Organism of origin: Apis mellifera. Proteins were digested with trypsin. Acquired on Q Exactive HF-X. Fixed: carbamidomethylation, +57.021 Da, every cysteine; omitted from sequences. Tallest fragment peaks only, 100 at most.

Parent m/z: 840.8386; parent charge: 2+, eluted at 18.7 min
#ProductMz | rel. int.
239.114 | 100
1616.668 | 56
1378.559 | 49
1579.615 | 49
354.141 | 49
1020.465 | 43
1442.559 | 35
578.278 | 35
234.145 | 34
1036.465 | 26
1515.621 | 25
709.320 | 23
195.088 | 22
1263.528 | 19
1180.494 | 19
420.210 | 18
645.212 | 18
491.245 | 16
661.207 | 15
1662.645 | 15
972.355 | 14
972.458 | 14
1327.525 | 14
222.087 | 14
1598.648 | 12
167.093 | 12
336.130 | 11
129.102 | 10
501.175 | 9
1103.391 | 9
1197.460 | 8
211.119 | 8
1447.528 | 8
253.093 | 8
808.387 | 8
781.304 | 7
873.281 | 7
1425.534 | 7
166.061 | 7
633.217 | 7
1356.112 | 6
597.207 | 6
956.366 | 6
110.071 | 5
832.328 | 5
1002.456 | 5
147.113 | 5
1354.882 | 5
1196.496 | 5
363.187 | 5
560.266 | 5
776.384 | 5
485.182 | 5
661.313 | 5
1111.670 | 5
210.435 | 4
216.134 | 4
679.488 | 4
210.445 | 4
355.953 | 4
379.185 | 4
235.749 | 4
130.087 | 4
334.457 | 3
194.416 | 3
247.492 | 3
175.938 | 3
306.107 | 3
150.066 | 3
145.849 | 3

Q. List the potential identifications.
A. THDM(+15.99)CPDVMSAGESK (prob. 99%)

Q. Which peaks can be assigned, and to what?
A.
110.071  immonium H
129.102  y1-H2O
130.087  y1-NH3
147.113  y1
211.119  a2
216.134  y2-H2O
234.145  y2
239.114  b2
253.093  HD internal
336.130  b3-H2O
354.141  b3
363.187  y3
420.210  y4
491.245  y5
501.175  b4
560.266  y6-H2O
578.278  y6
597.207  b5-CH4SO
661.207  b5
709.320  y7
781.304  y14-H2O^2
808.387  y8
832.328  prec-NH3^2
873.281  b7
972.355  b8
1002.456  y10-H2O
1020.465  y10
1103.391  b9
1180.494  y11
1197.460  b11-CH4SO
1263.528  y12-CH4SO
1327.525  y12
1378.559  y13-CH4SO
1425.534  y13-NH3
1442.559  y13
1447.528  b13
1515.621  y14-CH4SO
1579.615  y14

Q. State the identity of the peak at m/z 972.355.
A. At m/z 972.355: b8, corresponding to the first 8 residues (THDMCPDV), charge 1+.

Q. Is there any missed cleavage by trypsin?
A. Missed cleavages: none.